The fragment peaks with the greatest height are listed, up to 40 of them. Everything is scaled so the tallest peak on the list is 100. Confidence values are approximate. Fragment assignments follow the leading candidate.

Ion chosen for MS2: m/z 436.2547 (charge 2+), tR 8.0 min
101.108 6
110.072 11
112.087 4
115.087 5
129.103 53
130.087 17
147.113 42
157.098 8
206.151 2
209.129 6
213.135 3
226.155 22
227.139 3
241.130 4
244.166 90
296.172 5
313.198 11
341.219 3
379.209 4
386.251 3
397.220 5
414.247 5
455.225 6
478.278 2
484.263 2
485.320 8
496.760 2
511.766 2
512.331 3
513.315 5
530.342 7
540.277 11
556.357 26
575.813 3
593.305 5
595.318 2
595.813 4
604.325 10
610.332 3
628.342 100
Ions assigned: 147.113 = y1 +K | 244.166 = y2 +P | 157.098 = b2 +GV | 313.198 = b3 +R | 414.247 = b4 +T | 513.315 = b5 +V | 628.342 = b6 +D | 130.087 = y1-NH3 | 226.155 = y2-H2O | 227.139 = y2-NH3 | 296.172 = b3-NH3 | 397.220 = b4-NH3 | 610.332 = b6-H2O | 129.103 = a2 | 386.251 = a4 | 485.320 = a5 | 101.108 = imm. K | 112.087 = imm. R-NH3
Best match: GVRTVDPK (prob. 0.99)
Chemical formula: C37H66N12O12
Calculated mass: 870.4923 Da
Precursor mass error: +2.9 ppm
Precursor neutral mass: 870.495 Da
Stretches of unproven order: G1-V2

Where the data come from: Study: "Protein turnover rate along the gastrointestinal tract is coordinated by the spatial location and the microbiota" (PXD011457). The sample material stems from Mus musculus. Experimental condition: fraction: SAX fraction pH 11. Digested with trypsin. Ion dissociation was performed by HCD.